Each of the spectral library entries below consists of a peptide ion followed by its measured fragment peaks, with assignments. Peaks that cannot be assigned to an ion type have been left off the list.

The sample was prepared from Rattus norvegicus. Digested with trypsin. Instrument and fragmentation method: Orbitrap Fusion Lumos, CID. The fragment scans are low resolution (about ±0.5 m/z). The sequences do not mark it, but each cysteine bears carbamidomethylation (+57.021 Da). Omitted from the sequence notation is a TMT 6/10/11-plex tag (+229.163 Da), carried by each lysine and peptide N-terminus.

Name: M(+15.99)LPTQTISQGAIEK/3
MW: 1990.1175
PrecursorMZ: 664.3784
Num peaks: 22
376.3 309 y1
481.3 57 y7++
487.4 40 y2-H2O
490.2 34 b2
505.4 718 y2
506.8 235 b7-H2O++
515.9 145 b7++
618.4 244 y3
619.3 38 y3 isotope
623.3 38 b9++
652.0 639 b10++
687.6 793 b11++
689.4 95 y4
744.1 999 b12++
746.5 110 y5
816.5 41 b5
874.5 32 y6
917.4 44 b6
961.5 73 y7
1030.6 164 b7
1031.5 37 b7 isotope
1117.7 32 b8
Probability: 0.99